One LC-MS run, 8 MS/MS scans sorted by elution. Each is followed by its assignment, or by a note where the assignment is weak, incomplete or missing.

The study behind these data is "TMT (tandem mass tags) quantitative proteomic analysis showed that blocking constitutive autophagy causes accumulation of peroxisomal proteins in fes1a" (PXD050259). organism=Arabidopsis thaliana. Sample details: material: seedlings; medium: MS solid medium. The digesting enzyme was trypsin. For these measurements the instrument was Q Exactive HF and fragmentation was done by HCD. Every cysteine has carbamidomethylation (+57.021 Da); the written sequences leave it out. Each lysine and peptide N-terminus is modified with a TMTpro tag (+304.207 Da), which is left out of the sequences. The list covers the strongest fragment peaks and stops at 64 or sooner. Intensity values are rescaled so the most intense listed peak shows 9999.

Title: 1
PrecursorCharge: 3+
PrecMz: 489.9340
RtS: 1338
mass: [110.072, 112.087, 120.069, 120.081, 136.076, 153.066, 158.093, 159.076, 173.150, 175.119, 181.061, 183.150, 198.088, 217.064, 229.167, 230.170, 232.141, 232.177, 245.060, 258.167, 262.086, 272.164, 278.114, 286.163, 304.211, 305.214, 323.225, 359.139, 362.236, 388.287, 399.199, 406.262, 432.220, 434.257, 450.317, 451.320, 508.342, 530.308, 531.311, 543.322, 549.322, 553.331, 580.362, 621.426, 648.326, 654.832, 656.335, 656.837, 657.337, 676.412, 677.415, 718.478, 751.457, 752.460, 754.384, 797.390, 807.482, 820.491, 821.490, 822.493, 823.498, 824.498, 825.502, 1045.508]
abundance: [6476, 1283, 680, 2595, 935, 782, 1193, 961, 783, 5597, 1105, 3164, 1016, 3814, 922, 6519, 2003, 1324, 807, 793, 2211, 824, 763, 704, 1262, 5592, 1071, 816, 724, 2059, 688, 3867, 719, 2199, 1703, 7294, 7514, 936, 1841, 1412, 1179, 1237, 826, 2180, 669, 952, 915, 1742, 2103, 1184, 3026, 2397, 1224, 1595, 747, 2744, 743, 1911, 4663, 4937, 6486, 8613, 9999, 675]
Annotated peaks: 175.119 is y(1), 432.220 is y(3), 406.262 is b(1), 553.331 is b(2), 158.093 is y(1)-NH3, 797.390 is y(6)-NH3, 399.199 is y(6)-NH3++, 1045.508 is y(8)-NH3, 112.087 is Imm-R-NH3, 120.081 is Imm-F, 305.214 is cleaved tag
Candidates, best first:
1. TFTPERQER | 0.90
Modifications: only the fixed ones | Precursor mass error: -0.0 ppm | Bonds covered: 4 of 8

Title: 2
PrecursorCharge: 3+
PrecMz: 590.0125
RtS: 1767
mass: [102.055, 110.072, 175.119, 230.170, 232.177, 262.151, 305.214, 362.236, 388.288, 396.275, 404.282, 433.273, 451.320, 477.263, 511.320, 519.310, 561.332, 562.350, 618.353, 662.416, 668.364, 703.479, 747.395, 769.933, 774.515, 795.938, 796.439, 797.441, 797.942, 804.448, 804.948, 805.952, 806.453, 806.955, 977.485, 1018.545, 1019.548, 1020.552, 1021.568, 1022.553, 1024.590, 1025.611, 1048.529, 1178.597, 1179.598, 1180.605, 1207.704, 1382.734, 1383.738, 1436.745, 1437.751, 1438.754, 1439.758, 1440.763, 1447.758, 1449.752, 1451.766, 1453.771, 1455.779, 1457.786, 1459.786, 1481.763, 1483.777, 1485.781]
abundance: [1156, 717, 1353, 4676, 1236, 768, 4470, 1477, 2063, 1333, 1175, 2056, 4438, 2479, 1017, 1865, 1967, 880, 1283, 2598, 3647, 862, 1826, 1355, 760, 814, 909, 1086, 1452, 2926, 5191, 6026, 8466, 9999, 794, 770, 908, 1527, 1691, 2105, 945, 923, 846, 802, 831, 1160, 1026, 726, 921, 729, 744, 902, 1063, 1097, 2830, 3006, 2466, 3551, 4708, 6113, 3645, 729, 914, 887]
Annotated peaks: 451.320 is y(1), 396.275 is y(4)++, 511.320 is y(6)++, 1207.704 is y(8), 362.236 is b(1), 433.273 is b(2), 561.332 is b(3), 618.353 is b(4), 747.395 is b(5), 977.485 is b(7), 1048.529 is b(8), 703.479 is y(3)-NH3, 774.515 is y(4)-NH3, 102.055 is Imm-E, 305.214 is cleaved tag
Candidates, best first:
1. GAQGETEALRK | 0.90
Modifications: only the fixed ones | Precursor mass error: +1.2 ppm | Bonds covered: 8 of 10

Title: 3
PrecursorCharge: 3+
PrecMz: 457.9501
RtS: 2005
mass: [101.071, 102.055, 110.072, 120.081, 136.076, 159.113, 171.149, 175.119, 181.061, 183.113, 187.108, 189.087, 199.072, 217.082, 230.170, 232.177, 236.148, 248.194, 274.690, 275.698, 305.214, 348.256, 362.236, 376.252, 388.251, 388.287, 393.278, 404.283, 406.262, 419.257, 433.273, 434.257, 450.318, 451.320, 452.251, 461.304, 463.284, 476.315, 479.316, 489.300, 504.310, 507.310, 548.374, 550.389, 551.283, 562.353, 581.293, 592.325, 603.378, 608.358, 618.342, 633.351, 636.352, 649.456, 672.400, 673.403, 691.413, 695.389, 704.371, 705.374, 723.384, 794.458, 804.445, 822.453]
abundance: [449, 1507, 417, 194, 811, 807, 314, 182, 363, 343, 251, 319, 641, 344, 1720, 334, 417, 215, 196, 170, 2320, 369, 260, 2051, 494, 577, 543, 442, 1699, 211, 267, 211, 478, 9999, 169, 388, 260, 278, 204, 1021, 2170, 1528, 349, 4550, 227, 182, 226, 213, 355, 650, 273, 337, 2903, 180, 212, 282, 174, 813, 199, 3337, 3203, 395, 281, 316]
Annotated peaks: 451.320 is y(1), 550.389 is y(2), 275.698 is y(2)++, 649.456 is y(3), 433.273 is y(5)++, 406.262 is b(1), 507.310 is b(2), 636.352 is b(3), 723.384 is b(4), 822.453 is b(5), 489.300 is b(2)-H2O, 618.342 is b(3)-H2O, 705.374 is b(4)-H2O, 804.445 is b(5)-H2O, 479.316 is a(2), 608.358 is a(3), 695.389 is a(4), 794.458 is a(5), 159.113 is int SV-CO, 187.108 is int SV, 189.087 is int ES-CO, 199.072 is int ES-H2O, 217.082 is int ES, 102.055 is Imm-E, 305.214 is cleaved tag
Candidates, best first:
1. TTESVVK | 0.99
Modifications: only the fixed ones | Precursor mass error: +1.3 ppm | Bonds covered: 6 of 6

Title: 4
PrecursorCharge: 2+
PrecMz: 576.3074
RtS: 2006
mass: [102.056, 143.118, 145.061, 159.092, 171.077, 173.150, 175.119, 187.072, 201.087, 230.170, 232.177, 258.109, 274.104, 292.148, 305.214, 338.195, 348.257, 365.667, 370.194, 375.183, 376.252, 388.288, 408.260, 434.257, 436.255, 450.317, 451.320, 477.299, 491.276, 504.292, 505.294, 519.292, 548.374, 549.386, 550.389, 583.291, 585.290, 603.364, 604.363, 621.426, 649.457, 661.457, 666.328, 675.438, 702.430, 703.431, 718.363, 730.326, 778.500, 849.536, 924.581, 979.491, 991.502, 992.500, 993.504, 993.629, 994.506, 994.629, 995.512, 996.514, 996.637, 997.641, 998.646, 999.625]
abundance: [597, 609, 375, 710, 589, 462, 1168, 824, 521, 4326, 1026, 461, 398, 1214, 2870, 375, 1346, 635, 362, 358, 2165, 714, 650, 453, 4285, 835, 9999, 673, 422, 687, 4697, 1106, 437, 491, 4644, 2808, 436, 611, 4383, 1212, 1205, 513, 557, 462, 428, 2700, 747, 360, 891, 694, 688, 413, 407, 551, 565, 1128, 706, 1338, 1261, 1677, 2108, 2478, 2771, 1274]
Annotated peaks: 175.119 is y(1), 718.363 is y(6), 434.257 is b(1), 102.056 is Imm-E, 159.092 is Imm-W, 305.214 is cleaved tag
Candidates, best first:
1. EVGNSWR | 0.40

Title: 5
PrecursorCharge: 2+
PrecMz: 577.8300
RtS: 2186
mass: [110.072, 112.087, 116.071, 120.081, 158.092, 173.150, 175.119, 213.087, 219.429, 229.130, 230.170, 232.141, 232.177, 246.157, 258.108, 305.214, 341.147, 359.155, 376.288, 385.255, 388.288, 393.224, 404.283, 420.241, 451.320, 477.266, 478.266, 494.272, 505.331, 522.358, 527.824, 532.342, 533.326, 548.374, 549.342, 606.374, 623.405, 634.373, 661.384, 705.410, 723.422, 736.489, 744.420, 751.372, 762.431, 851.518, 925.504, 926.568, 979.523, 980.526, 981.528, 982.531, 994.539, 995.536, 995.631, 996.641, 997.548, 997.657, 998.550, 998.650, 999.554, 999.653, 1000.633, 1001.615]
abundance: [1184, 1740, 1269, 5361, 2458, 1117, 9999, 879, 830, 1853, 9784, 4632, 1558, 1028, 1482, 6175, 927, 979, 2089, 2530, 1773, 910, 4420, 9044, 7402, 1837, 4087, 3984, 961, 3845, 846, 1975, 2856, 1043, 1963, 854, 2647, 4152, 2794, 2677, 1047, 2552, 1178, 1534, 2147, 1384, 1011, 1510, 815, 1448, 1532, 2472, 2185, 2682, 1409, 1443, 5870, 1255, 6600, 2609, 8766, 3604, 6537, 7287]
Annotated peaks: 175.119 is y(1), 246.157 is y(2), 393.224 is y(3), 494.272 is y(4), 751.372 is y(6), 404.283 is b(1), 532.342 is b(2), 661.384 is b(3), 762.431 is b(4), 158.092 is y(1)-NH3, 229.130 is y(2)-NH3, 744.420 is b(4)-H2O, 376.288 is a(1), 341.147 is int QET-H2O, 359.155 is int QET, 112.087 is Imm-R-NH3, 120.081 is Imm-F, 305.214 is cleaved tag
Candidates, best first:
1. VQETFAR | 0.98
Modifications: only the fixed ones | Precursor mass error: +3.3 ppm | Bonds covered: 6 of 6

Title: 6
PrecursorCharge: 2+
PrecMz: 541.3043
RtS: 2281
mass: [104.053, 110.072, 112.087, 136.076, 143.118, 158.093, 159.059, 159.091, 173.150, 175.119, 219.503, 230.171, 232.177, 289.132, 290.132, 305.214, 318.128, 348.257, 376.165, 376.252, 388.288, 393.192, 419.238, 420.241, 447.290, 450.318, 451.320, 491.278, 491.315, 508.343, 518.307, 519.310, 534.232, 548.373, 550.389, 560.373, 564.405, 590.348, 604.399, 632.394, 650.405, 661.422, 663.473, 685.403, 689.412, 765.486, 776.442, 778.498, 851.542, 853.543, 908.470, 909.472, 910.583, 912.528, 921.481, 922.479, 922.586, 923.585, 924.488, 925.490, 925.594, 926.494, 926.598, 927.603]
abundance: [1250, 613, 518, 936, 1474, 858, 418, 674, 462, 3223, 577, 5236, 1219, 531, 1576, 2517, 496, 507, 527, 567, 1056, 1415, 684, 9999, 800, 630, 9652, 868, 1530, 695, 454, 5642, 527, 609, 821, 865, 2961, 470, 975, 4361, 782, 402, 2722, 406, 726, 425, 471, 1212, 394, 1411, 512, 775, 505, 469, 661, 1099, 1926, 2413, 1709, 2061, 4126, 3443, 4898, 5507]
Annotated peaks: 175.119 is y(1), 393.192 is y(3), 376.252 is b(1), 447.290 is b(2), 560.373 is b(3), 689.412 is b(4), 776.442 is b(5), 158.093 is y(1)-NH3, 289.132 is y(2)-NH3, 376.165 is y(3)-NH3, 348.257 is a(1), 661.422 is a(4), 104.053 is Imm-M, 112.087 is Imm-R-NH3, 305.214 is cleaved tag
Candidates, best first:
1. AALESMR | 0.90
Modifications: only the fixed ones | Precursor mass error: +1.7 ppm | Bonds covered: 6 of 6

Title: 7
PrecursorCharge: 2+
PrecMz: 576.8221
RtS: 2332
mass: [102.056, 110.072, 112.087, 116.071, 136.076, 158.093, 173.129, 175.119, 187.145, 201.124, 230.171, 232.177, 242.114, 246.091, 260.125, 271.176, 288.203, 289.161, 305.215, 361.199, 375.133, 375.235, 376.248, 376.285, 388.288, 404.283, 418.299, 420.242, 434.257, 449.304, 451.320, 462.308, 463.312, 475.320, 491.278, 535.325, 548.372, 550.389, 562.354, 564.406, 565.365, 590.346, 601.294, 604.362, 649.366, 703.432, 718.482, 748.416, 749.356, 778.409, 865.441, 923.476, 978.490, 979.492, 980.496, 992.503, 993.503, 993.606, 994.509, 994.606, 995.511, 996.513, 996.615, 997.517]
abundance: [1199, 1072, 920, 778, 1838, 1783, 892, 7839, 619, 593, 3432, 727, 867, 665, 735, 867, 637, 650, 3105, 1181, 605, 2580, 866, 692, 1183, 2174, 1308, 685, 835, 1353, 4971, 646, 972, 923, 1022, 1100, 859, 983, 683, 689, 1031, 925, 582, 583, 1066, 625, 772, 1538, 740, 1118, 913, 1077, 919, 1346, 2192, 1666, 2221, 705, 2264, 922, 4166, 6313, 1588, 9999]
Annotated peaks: 175.119 is y(1), 288.203 is y(2), 375.235 is y(3), 749.356 is y(6), 404.283 is b(1), 535.325 is b(2), 649.366 is b(3), 778.409 is b(4), 865.441 is b(5), 158.093 is y(1)-NH3, 271.176 is y(2)-NH3, 601.294 is y(5)-NH3, 376.285 is a(1), 375.133 is int MNE, 102.056 is Imm-E, 112.087 is Imm-R-NH3, 305.215 is cleaved tag
Candidates, best first:
1. VMNESLR | 0.99
Modifications: only the fixed ones | Precursor mass error: +0.3 ppm | Bonds covered: 6 of 6

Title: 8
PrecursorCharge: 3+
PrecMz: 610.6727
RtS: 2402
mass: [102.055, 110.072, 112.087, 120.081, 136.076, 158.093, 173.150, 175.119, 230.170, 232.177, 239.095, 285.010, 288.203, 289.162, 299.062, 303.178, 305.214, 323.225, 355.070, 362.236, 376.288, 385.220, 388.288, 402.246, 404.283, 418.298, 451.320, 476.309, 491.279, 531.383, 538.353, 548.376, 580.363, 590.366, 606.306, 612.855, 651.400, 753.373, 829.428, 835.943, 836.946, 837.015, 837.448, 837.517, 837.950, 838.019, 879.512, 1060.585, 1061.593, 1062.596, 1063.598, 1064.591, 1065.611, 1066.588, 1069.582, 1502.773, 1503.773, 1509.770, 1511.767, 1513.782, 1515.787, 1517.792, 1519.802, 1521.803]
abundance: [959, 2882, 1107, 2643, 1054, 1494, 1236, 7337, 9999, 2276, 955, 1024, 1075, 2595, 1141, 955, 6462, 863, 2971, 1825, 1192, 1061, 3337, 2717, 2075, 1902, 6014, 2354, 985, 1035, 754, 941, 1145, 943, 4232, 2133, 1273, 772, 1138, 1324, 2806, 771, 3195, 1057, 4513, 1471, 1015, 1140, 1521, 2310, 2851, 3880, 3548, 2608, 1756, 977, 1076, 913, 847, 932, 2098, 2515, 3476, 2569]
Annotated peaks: 175.119 is y(1), 288.203 is y(2), 402.246 is y(3), 612.855 is y(7)++, 362.236 is b(1), 491.279 is b(2), 606.306 is b(3), 753.373 is b(4), 158.093 is y(1)-NH3, 385.220 is y(3)-NH3, 102.055 is Imm-E, 112.087 is Imm-R-NH3, 120.081 is Imm-F, 305.214 is cleaved tag
Candidates, best first:
1. GEDFNKENLR | 0.99
Modifications: only the fixed ones | Precursor mass error: +1.9 ppm | Bonds covered: 7 of 9